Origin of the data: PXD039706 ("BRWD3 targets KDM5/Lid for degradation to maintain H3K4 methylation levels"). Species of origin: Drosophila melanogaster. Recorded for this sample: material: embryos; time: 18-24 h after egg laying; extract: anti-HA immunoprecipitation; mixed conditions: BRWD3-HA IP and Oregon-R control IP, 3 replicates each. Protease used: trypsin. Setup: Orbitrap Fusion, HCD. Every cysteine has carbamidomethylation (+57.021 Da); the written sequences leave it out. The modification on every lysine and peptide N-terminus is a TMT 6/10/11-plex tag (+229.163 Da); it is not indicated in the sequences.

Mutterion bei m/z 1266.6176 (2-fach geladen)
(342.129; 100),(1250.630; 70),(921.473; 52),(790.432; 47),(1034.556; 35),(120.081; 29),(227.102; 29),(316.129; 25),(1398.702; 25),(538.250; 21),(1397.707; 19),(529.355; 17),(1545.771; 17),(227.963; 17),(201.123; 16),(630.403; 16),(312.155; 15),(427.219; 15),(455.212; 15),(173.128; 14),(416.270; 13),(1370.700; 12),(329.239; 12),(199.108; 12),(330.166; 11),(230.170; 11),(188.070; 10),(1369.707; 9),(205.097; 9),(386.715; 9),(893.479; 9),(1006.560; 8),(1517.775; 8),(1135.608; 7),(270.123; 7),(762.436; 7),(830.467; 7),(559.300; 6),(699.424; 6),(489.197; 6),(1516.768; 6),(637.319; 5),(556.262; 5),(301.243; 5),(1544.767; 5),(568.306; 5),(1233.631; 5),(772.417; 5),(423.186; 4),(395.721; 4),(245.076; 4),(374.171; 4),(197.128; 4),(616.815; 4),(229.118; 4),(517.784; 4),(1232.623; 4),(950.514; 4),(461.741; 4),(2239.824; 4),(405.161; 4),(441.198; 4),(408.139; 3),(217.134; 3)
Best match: VSLTCMITDFFPEDITVEW (99%)
Elemental formula: C113[13C]4H175N22[15N]O35S2
Precursor error: +1.6 ppm
Explained intensity: 81%
Bond coverage: 12 of 18
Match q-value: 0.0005
Neutral mass: 2531.221 Da
Specificity: one end was not made by the enzyme
Order not fixed by the main ion series: P12-E18
Peak annotations:
imm. F 120.081
internal SL-CO 173.128
internal PE-CO 199.108
internal SL 201.123
y1 205.097
internal PE 227.102
internal DI 229.118
whole tag 230.170
internal ED 245.076
a1 301.243
internal ITD-H2O 312.155
y2-H2O 316.129
b1 329.239
internal ITD 330.166
internal PED 342.129
internal FPE 374.171
internal CMI 405.161
b2 416.270
internal PEDI 455.212
internal FPED 489.197
b3 529.355
internal PEDIT 556.262
b4 630.403
a5 762.436
b5-H2O 772.417
b5 790.432
a6 893.479
b6 921.473
a7 1006.560
b7 1034.556
b8 1135.608
b9-H2O 1232.623
b9-H2O isotope 1233.631
b9 1250.630
a10 1369.707
a10 isotope 1370.700
b10 1397.707
b10 isotope 1398.702
a11 1516.768
a11 isotope 1517.775
b11 1544.767